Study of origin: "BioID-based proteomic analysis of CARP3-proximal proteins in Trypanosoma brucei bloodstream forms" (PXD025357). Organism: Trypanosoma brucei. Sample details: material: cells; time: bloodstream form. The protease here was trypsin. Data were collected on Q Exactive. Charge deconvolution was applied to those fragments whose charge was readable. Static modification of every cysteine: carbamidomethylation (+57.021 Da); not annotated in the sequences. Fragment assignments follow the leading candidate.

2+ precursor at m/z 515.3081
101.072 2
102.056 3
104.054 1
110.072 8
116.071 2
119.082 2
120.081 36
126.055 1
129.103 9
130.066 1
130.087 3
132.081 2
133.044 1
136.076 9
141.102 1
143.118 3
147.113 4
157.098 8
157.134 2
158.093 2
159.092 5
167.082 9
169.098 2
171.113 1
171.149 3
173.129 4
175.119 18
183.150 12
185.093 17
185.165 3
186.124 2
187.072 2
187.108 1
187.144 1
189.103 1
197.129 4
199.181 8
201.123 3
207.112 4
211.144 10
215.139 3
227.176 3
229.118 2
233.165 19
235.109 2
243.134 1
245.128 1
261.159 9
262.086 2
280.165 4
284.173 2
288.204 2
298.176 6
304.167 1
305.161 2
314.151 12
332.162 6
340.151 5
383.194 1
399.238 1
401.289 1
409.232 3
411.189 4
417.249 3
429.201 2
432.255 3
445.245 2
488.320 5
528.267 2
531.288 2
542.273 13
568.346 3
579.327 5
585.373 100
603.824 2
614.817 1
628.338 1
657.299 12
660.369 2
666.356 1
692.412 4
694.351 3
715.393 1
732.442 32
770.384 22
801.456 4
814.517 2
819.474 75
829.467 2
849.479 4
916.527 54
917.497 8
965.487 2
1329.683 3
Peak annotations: y1 +R at 175.119 | y2 +I at 288.204 | y3 +L at 401.289 | y4 +S at 488.320 | y5 +P at 585.373 | y6 +F at 732.442 | y7 +S at 819.474 | y8 +P at 916.527 | b2 +LP at 211.144 | b3 +S at 298.176 | b4 +F at 445.245 | y1-NH3 at 158.093 | y5-NH3 at 568.346 | y7-H2O at 801.456 | b3-H2O at 280.165 | a2 at 183.150 | a4 at 417.249 | internal PS-CO at 157.098 | internal PS-H2O at 167.082 | internal SL-CO at 173.129 | internal PS at 185.093 | internal LI-CO at 199.181 | internal SL at 201.123 | internal SF-CO at 207.112 | internal LI at 227.176 | internal SF at 235.109 | internal FP at 245.128 | internal PSF-H2O at 314.151 | internal PSF at 332.162 | imm. F at 120.081
Peptide matches: {"LPSFPSLIR": "99%"}
PTMs: none; Molecular formula: C49H80N12O12; Monoisotopic mass: 1028.6019 Da; Precursor mass error: -0.2 ppm; Protein's organism: Trypanosoma brucei; Termini: one end was not made by the enzyme; Stretches of unproven order: none